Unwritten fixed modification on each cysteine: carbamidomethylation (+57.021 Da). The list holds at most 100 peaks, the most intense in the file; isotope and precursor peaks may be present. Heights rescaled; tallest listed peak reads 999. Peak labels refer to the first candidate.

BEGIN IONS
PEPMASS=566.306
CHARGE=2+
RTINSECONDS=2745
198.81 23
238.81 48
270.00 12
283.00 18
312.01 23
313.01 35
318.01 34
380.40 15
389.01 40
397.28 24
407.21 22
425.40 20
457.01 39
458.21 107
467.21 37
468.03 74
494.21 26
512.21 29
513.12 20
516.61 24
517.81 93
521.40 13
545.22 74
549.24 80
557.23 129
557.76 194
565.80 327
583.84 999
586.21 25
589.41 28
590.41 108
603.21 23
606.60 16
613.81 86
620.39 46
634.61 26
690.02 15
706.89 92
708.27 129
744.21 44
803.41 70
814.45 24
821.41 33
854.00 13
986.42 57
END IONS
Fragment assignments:
198.81,b2
312.01,b3
318.01,y3
389.01,y4
397.28,a4
407.21,b4-H2O
458.21,y9-H2O 2+
467.21,y9 2+
494.21,b5-H2O
512.21,b5
557.23,precursor-H2O 2+
603.21,y6-NH3
706.89,y7
814.45,b8
ID: TPLISCAAGNK (99%)
Modified residues: only the fixed ones | Elemental formula: C47H82N14O16S | Explained intensity: 19% | Bonds covered: 6 of 10 | Protein match: Extracellular ligand-binding receptor (dsmv_0921, S7U6Z0) | Species: Desulfococcus multivorans

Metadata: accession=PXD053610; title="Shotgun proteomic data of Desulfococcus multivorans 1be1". Organism(s): Desulfococcus multivorans DSM 2059. Proteogenomic study of how Desulfobacteraceae sulfate-reducing bacteria achieve nutritional versatility. Desulfococcus multivorans 1be1 was grown on many single substrates (17 conditions), and whole-cell soluble proteomes from three biological replicates per substrate were profiled by shotgun LC-MS/MS to find substrate-specific and constitutive proteins. Sample details: strain: 1be1 (DSM 2059); material: cells; extract: whole-cell lysate, tryptic digest (soluble proteins, shotgun). Proteolysis was carried out with trypsin. Instrument used: Bruker Daltonics amaZon series. Fragment m/z values are accurate only to about 0.5.